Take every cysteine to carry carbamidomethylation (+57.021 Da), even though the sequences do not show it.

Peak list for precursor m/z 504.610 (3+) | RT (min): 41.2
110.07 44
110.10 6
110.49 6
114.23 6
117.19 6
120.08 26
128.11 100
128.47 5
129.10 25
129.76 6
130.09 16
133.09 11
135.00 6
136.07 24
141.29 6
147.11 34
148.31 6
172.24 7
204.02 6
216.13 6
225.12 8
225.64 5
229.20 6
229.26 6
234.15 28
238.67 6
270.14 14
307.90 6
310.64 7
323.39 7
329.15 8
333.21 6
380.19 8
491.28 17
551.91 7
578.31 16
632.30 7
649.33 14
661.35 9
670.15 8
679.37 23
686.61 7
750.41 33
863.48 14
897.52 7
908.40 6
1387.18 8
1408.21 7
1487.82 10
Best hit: [+42.0106]-LNLEHIATSSAVSK (99%)
Modifications: acetylation on the N-terminus
Theoretical neutral mass: 1510.7991 Da
Matched intensity: 63%
From protein: Vacuolar protein sorting-associated protein 35 (VPS35, Q96QK1)
Ion assignments: 147.11 y1+; 234.15 y2+; 333.21 y3+; 491.28 y5+; 578.31 y6+; 679.37 y7+; 750.41 y8+; 863.48 y9+; 270.14 b2+; 649.33 b5+; 129.10 y1-H2O+; 130.09 y1-NH3+; 216.13 y2-H2O+; 661.35 y7-H2O+; 632.30 b5-NH3+; 128.11 a1+; 380.19 internal LEH; 110.07 imm H

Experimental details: The sample material stems from Homo sapiens. Proteins were proteolysed with trypsin. Fragmentation mode: HCD.